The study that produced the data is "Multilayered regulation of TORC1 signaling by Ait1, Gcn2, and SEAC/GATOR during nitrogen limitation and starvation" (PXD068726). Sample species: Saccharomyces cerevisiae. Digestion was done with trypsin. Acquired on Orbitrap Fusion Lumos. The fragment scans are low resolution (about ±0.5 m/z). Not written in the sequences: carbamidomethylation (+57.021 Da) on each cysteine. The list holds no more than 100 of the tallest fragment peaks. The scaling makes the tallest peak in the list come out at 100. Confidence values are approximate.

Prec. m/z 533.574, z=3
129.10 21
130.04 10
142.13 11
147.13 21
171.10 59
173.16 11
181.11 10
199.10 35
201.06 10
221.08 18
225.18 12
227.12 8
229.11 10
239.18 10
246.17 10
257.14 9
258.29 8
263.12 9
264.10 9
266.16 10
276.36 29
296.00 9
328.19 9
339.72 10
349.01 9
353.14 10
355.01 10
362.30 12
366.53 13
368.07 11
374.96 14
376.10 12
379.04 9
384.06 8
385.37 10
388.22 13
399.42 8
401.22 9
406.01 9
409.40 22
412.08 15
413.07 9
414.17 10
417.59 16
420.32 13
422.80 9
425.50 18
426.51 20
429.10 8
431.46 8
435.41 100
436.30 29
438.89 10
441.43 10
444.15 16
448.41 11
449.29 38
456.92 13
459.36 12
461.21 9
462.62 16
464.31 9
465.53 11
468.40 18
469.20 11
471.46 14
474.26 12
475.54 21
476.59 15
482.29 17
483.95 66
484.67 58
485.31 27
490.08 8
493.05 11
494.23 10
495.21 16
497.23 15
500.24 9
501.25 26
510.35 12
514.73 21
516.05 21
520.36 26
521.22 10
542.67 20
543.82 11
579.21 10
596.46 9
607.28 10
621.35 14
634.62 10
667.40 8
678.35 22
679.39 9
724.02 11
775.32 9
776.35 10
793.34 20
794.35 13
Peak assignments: 147.13 y1, 362.30 y3, 449.29 y4, 520.36 y5, 621.35 y6, 678.35 y7, 339.72 y7²⁺, 793.34 y8, 510.35 y10²⁺, 199.10 b2, 328.19 b3, 257.14 y2-H2O, 181.11 b2-H2O, 482.29 b5-H3PO4, 171.10 a2, 521.22 y5 isotope, 679.39 y7 isotope, 794.35 y8 isotope
Hits: {"VVEAT(ph)PEDGTASSQK": "99%"}
Modified residues: phosphorylation on T5 | Chemical formula: C62H104N17O30P | Calculated monoisotopic mass: 1597.6873 Da | Cleavages seen: 10 of 14 | Protein: Transcription factor SPN1 (SPN1, Q06505) | Species: Saccharomyces cerevisiae